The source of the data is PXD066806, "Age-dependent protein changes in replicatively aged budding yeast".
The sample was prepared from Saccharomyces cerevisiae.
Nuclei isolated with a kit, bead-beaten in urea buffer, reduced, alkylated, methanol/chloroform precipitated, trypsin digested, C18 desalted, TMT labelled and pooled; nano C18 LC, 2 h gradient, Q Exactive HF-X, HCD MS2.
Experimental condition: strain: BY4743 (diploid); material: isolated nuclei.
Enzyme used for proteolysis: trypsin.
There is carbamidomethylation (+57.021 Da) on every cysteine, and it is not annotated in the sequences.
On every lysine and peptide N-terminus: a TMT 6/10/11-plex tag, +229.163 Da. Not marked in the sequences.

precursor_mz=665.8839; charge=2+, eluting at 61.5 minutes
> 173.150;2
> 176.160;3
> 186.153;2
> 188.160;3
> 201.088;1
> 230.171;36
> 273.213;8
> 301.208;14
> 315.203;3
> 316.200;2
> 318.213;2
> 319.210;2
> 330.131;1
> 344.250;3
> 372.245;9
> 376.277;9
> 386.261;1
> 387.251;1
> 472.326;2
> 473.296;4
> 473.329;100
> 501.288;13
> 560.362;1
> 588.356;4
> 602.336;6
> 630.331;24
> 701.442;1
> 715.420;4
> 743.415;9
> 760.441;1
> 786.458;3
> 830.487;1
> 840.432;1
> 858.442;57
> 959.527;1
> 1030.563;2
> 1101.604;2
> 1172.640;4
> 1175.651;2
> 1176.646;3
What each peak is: 201.088 internal EA, 230.171 tag ion, 273.213 a1, 301.208 b1, 330.131 internal EEA, 376.277 y1, 473.329 y2, 588.356 y3, 602.336 a4, 630.331 b4, 701.442 y4, 715.420 a5, 743.415 b5, 840.432 b6-H2O, 858.442 b6, 1030.563 y7
Best hit: AEEALDPK (uncertain, 40%) / AEELADPK (outside chance, 35%)
The peaks leave doubt about the order of one residue pair.
Precursor neutral mass: 1329.753 Da